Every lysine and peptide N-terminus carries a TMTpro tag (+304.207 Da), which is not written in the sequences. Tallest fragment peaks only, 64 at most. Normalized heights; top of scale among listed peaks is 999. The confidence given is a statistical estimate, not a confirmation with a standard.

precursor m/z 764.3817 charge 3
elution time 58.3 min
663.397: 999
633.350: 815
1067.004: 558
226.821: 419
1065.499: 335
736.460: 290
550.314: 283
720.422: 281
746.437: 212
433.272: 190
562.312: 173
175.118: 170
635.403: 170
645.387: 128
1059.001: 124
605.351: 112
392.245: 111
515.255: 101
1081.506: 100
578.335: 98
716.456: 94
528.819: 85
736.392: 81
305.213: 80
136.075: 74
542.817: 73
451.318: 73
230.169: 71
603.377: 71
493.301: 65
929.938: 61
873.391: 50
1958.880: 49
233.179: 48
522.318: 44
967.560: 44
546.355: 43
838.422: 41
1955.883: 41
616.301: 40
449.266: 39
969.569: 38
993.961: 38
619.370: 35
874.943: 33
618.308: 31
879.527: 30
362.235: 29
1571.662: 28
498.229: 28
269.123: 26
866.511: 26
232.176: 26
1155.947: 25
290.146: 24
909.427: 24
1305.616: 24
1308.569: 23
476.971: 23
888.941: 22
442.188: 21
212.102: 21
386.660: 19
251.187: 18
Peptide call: no confident match
Observed mass: 2290.123 Da

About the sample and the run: Digest: trypsin. The instrument used was Orbitrap Fusion Lumos.